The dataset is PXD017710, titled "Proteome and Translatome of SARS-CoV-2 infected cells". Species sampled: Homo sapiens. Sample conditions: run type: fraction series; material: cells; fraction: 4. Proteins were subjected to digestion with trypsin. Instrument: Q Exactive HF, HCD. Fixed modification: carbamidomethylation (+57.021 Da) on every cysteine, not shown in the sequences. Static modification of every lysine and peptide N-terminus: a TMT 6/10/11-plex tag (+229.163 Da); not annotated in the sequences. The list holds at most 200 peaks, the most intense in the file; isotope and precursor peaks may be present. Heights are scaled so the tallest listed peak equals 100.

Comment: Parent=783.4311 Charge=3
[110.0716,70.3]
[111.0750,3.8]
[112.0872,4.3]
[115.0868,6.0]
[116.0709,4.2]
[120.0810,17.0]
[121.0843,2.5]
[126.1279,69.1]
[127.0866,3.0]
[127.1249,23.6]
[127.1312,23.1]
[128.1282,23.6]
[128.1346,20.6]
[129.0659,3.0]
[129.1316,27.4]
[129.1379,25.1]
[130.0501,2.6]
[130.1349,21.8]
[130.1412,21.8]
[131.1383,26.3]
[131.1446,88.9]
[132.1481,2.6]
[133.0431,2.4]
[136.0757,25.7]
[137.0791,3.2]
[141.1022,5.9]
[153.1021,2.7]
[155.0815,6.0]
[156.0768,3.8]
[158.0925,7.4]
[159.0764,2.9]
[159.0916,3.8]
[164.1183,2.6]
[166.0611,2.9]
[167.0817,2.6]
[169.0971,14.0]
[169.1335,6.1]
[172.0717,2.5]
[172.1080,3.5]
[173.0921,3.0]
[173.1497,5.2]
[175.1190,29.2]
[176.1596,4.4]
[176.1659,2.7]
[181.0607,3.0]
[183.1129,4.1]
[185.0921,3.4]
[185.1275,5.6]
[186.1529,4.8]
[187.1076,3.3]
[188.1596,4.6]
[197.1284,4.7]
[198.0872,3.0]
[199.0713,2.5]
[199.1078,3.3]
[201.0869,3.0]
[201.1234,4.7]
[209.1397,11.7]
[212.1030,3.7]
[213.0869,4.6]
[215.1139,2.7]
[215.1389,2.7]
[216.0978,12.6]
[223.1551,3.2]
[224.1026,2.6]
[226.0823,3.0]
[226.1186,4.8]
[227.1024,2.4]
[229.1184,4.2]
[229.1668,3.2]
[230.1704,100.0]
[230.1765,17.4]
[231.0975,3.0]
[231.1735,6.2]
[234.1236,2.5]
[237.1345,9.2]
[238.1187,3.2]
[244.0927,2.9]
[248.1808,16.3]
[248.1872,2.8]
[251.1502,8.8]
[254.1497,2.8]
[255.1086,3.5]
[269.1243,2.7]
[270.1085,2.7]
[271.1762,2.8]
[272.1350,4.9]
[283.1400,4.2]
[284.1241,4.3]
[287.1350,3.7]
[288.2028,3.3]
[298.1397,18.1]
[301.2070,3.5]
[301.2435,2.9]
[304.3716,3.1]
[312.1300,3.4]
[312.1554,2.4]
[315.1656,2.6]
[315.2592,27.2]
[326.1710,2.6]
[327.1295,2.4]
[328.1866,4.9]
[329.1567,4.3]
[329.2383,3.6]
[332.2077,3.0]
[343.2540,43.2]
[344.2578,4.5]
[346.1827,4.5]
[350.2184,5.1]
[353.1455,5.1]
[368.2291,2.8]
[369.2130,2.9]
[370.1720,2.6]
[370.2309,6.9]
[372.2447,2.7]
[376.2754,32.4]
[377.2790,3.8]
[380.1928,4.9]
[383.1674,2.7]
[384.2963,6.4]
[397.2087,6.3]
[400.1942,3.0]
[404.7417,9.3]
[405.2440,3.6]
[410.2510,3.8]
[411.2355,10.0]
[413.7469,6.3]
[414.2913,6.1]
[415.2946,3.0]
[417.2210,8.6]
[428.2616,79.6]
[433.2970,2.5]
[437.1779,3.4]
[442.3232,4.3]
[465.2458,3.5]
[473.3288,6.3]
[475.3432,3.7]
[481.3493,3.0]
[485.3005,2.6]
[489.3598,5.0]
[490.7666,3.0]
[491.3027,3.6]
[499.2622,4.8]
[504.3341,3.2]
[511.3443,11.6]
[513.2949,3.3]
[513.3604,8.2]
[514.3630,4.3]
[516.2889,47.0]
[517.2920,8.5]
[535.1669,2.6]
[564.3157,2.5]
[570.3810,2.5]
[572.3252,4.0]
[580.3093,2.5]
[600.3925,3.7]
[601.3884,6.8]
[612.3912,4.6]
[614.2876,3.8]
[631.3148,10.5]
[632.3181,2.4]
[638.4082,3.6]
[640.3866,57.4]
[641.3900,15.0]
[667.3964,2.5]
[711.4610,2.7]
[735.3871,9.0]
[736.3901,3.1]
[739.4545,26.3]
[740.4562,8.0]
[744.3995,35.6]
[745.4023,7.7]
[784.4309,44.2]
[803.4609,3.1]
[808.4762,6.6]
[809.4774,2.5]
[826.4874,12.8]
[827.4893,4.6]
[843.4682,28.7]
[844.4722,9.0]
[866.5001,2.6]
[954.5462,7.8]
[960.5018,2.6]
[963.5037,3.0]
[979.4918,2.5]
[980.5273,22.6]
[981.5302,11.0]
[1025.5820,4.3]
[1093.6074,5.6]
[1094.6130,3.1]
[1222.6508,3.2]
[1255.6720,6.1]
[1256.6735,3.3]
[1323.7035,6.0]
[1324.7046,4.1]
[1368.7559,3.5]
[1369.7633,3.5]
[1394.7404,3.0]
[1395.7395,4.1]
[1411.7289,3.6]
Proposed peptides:
1. IPAEVSQATELHVLDVAGNR, near certain
Molecular formula: C99[13C]4H171N28[15N]O33; Share of listed intensity explained: 67%; Backbone bonds with an ion: 17 of 19; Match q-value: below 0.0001; From protein: Leucine-rich repeat-containing protein 1 (LRRC1, Q9BTT6); Organism: Homo sapiens; Neutral mass: 2347.271 Da
Interpreted peaks: 175.1190 -> y1 | 346.1827 -> y3 | 417.2210 -> y4 | 516.2889 -> y5 | 631.3148 -> y6 | 744.3995 -> y7 | 843.4682 -> y8 | 980.5273 -> y9 | 490.7666 -> y9++ | 1093.6074 -> y10 | 1222.6508 -> y11 | 1323.7035 -> y12 | 1394.7404 -> y13 | 343.2540 -> b1 | 511.3443 -> b3 | 640.3866 -> b4 | 739.4545 -> b5 | 826.4874 -> b6 | 954.5462 -> b7 | 1025.5820 -> b8 | 1255.6720 -> b10 | 1368.7559 -> b11 | 158.0925 -> y1-NH3 | 272.1350 -> y2-NH3 | 329.1567 -> y3-NH3 | 400.1942 -> y4-NH3 | 499.2622 -> y5-NH3 | 614.2876 -> y6-NH3 | 963.5037 -> y9-NH3 | 808.4762 -> b6-H2O | 315.2592 -> a1 | 612.3912 -> a4 | 711.4610 -> a5 | 129.0659 -> int(AG) | 141.1022 -> int(PA-CO) | 155.0815 -> int(AT-H2O) | 169.0971 -> int(PA) | 172.0717 -> int(GN) | 173.0921 -> int(AT) | 187.1076 -> int(VS) | 198.0872 -> int(SQ-H2O) | 201.0869 -> int(AE) | 201.1234 -> int(EV-CO) | 209.1397 -> int(HV-CO) | 213.0869 -> int(TE-H2O) | 216.0978 -> int(SQ) | 223.1551 -> int(LH-CO) | 229.1184 -> int(EV) | 231.0975 -> int(TE) | 237.1345 -> int(HV) | 251.1502 -> int(LH) | 269.1243 -> int(SQA-H2O) | 287.1350 -> int(SQA) | 298.1397 -> int(PAE) | 315.1656 -> int(VSQ) | 328.1866 -> int(VLD) | 350.2184 -> int(LHV) | 380.1928 -> int(ELH) | 397.2087 -> int(PAEV) | 465.2458 -> int(HVLD) | 110.0716 -> Imm-H | 112.0872 -> Imm-R-NH3 | 230.1704 -> tag ion | 126.1279 -> reporter | 127.1249 -> reporter | 127.1312 -> reporter | 128.1282 -> reporter | 128.1346 -> reporter | 129.1316 -> reporter | 129.1379 -> reporter | 130.1349 -> reporter | 130.1412 -> reporter | 131.1383 -> reporter | 131.1446 -> reporter | 111.0750 -> Imm-H iso1 | 132.1481 -> reporter iso1 | 231.1735 -> tag ion iso1 | 344.2578 -> b1 iso1 | 517.2920 -> y5 iso1 | 632.3181 -> y6 iso1 | 641.3900 -> b4 iso1 | 740.4562 -> b5 iso1 | 745.4023 -> y7 iso1 | 809.4774 -> b6-H2O iso1 | 827.4893 -> b6 iso1 | 844.4722 -> y8 iso1 | 981.5302 -> y9 iso1 | 1094.6130 -> y10 iso1 | 1256.6735 -> b10 iso1 | 1324.7046 -> y12 iso1 | 1369.7633 -> b11 iso1 | 1395.7395 -> y13 iso1